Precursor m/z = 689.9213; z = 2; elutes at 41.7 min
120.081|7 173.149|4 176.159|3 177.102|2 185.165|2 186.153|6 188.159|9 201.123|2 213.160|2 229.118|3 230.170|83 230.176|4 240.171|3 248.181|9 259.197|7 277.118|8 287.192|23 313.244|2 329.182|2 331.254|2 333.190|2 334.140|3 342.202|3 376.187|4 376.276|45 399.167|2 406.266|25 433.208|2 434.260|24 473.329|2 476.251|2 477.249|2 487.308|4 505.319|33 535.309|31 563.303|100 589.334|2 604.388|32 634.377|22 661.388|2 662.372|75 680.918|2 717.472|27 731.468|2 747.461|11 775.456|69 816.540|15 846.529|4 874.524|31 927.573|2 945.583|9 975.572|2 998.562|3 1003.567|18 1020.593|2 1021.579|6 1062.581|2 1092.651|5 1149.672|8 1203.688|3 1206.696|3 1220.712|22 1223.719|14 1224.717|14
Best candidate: [TMT6plex]-GFEVLVEK[TMT6plex], 99%
Mods: a TMT 6/10/11-plex tag on the N-terminus and a TMT 6/10/11-plex tag on K8; Elemental formula: C59[13C]8H109N11[15N]2O17; Monoisotopic mass: 1377.8273 Da; Mass error: +0.5 ppm; Matched intensity: 84%; Bond coverage: 7 of 7; From protein: Phosphatidylinositol-3,5-bisphosphate 3-phosphatase MTMR2 (Mtmr2, A6JN73)
What each peak is:
m/z 120.081: imm F
m/z 185.165: internal-VL-CO
m/z 201.123: internal-EV-CO
m/z 213.160: internal-VL
m/z 229.118: internal-EV
m/z 230.170: intact tag
m/z 259.197: a1
m/z 277.118: internal-FE
m/z 287.192: b1
m/z 342.202: internal-EVL
m/z 376.187: internal-FEV
m/z 376.276: y1
m/z 406.266: a2
m/z 434.260: b2
m/z 487.308: y2-H2O
m/z 505.319: y2
m/z 535.309: a3
m/z 563.303: b3
m/z 604.388: y3
m/z 634.377: a4
m/z 662.372: b4
m/z 680.918: precursor-H2O 2+
m/z 717.472: y4
m/z 747.461: a5
m/z 775.456: b5
m/z 816.540: y5
m/z 846.529: a6
m/z 874.524: b6
m/z 927.573: y6-H2O
m/z 945.583: y6
m/z 975.572: a7
m/z 1003.567: b7
m/z 1092.651: y7

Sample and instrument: The sample was obtained from Rattus norvegicus. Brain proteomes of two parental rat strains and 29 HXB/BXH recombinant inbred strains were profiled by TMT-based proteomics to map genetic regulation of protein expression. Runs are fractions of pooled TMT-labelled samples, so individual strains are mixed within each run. Whole brain lysed in urea, Lys-C and trypsin digestion, 11-plex or 16-plex TMT labelling, offline basic reversed-phase fractionation, acidic LC-MS/MS on Orbitrap Fusion. Recorded for this sample: material: whole brain. The digestion used trypsin. Run on Orbitrap Fusion, fragmented with HCD.